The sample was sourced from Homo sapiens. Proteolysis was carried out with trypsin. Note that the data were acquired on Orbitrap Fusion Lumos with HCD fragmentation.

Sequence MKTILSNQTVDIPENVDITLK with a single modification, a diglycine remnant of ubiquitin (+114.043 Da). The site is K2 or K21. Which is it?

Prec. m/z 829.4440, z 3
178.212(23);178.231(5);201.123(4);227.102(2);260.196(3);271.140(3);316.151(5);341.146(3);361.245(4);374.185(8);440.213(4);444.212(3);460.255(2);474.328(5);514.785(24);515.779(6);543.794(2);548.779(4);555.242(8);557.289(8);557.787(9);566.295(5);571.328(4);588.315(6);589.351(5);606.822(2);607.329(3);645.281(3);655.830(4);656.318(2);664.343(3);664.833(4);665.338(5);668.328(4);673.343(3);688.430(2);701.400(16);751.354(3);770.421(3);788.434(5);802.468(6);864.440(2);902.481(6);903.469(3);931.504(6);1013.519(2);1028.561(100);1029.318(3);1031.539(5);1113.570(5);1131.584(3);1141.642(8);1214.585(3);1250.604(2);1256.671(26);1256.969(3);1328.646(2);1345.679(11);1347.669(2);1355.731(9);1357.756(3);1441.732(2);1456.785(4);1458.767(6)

The site that agrees with y9 2+ at 514.785, y9 at 1028.561 and y11 at 1256.671 is K2 and not K21. The modification lies on K2, hence MK(+114.04)TILSNQTVDIPENVDITLK.

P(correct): 0.99
Ion assignments: y2 = 260.196, y3 = 361.245, y4 = 474.328, y5 = 589.351, y6 = 688.430, y7 = 802.468, y8 = 931.504, y9 = 1028.561, y9 2+ = 514.785, y10 = 1141.642, y10 2+ = 571.328, y11 = 1256.671, y12 = 1355.731, y13 = 1456.785, b2 = 374.185, b4 = 588.315, b5 = 701.400, b6 = 788.434, b7 = 902.481, b8 2+ = 515.779, b9 = 1131.584, b9 2+ = 566.295, b11 = 1345.679, b11 2+ = 673.343, b12 = 1458.767, b6-H2O = 770.421, b8-NH3 = 1013.519, b9-H2O = 1113.570, b9-H2O 2+ = 557.289, b9-NH3 2+ = 557.787, b10-H2O 2+ = 606.822, b11-NH3 = 1328.646, b11-H2O 2+ = 664.343, b11-NH3 2+ = 664.833, b12-NH3 = 1441.732, internal LS = 201.123, internal PE = 227.102, internal TVD = 316.151, internal PEN = 341.146, internal PENV = 440.213, internal QTVD = 444.212, internal PENVD = 555.242, internal PENVDI = 668.328, b10-H2O 2+ M+1 = 607.329, b11-NH3 2+ M+1 = 665.338